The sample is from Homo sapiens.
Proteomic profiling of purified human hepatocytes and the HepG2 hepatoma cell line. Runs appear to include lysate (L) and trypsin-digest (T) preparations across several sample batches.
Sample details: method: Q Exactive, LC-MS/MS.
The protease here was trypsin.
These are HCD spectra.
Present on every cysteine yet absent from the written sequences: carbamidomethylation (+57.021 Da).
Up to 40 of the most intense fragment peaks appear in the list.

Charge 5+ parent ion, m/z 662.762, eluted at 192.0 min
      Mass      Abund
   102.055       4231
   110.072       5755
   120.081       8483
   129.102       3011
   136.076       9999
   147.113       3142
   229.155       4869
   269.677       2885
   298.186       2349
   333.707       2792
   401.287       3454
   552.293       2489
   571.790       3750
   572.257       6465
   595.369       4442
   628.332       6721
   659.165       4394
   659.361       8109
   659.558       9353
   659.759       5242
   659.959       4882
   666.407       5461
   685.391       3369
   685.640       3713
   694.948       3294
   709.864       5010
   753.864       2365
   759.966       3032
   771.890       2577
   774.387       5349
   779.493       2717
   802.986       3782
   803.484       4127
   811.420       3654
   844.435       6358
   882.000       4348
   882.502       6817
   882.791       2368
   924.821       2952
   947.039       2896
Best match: HYRDARITEIYEGTSEIQRLVIAGHLLR
Assignment confidence: very likely, 90%
Modified residues: none
Monoisotopic mass: 3308.7742 Da
Backbone bonds with an ion: 13 of 27
Protein match: Short-chain specific acyl-CoA dehydrogenase, mitochondrial (ACADS, P16219)
Position in protein: 381-408
Peaks accounted for:
401.29	y3
269.68	y4²⁺
595.37	y5
298.19	y5²⁺
666.41	y6
333.71	y6²⁺
779.49	y7
694.95	y12²⁺
802.99	y14²⁺
572.26	b4
571.79	b9²⁺
628.33	b10²⁺
709.86	b11²⁺
774.39	b12²⁺
811.42	b20³⁺
844.44	b21³⁺
924.82	b24³⁺
659.17	precursor-H2O⁵⁺
659.36	precursor-NH3⁵⁺
102.06	imm(E)
110.07	imm(H)
136.08	imm(Y)
659.56	precursor-NH3⁵⁺ iso1
659.76	precursor-NH3⁵⁺ iso2
659.96	precursor-NH3⁵⁺ iso3
803.48	y14²⁺ iso1